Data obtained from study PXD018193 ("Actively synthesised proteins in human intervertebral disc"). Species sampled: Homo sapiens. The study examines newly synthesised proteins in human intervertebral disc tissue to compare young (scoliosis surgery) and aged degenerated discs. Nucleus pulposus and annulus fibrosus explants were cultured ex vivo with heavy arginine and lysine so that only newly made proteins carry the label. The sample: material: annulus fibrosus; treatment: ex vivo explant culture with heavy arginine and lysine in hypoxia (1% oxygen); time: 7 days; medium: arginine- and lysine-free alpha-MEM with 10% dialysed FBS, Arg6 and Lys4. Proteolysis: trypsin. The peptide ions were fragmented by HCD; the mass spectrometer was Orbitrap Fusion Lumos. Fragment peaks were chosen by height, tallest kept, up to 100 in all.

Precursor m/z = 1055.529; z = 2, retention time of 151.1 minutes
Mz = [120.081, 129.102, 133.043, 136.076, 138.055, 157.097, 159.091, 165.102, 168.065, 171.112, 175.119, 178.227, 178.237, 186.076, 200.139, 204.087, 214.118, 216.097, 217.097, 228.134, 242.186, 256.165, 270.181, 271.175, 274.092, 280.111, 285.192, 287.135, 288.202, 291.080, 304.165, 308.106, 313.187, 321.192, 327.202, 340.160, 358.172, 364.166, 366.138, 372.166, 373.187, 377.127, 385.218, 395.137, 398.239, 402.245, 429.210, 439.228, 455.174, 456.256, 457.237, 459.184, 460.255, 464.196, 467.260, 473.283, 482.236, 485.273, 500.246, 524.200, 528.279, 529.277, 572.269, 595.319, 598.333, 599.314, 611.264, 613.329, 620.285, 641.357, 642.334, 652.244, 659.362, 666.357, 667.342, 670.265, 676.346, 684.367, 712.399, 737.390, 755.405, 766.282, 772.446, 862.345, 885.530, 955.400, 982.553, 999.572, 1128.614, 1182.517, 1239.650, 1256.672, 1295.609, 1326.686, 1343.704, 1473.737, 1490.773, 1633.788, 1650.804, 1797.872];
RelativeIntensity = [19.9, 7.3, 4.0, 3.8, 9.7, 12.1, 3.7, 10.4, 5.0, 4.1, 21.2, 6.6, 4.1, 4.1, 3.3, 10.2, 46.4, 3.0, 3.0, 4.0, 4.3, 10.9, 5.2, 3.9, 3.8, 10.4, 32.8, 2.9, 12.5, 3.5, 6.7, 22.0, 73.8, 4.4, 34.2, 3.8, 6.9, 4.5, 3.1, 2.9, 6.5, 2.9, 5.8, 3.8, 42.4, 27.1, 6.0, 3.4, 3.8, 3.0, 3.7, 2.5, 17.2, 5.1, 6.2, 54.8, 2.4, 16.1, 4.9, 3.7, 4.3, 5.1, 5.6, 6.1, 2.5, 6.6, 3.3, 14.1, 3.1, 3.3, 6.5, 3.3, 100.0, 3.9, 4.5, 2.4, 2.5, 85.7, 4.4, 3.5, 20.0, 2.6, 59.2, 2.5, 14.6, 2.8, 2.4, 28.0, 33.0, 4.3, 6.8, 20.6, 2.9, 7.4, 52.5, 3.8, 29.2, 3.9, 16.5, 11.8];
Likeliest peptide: [+43.0058]-LGVFC[+57.0215]FSQENIIWANLR, 90%
Backbone bonds with an ion: 16 of 16
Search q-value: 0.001
Protein match: Cartilage oligomeric matrix protein (COMP, P49747)
Position in protein: 722-738
Organism: Homo sapiens
Explained peaks: 659.362 y5 | 313.187 b3 | 772.446 y6 | 473.283 y4 | 1343.704 y11 | 214.118 b2 | 1128.614 y9 | 285.192 a3 | 1490.773 y12 | 999.572 y8 | 402.245 y3 | 308.106 FC[+57.0215] internal | 175.119 y1 | 1256.672 y10 | 120.081 imm F | 460.255 b4 | 1650.804 y13 | 885.530 y7 | 288.202 y2 | 157.097 b1 | 1797.872 y14 | 280.111 FC[+57.0215]-CO internal | 1326.686 y11-NH3 | 129.102 a1 | 1239.650 y10-NH3 | 304.165 GVF internal | 642.334 y5-NH3 | 385.218 y3-NH3 | 464.196 GVFC[+57.0215] internal | 228.134 NI internal | 133.043 imm C(cam) | 271.175 y2-NH3 | 1633.788 y13-NH3 | 455.174 FC[+57.0215]F internal | 1473.737 y12-NH3 | 395.137 C[+57.0215]FS internal | 159.091 imm W | 200.139 NI-CO internal | 620.285 b5 | 456.256 y4-NH3 | 216.097 SQ internal | 377.127 C[+57.0215]FS-H2O internal | 372.166 WAN internal | 459.184 SQEN internal | 982.553 y8-NH3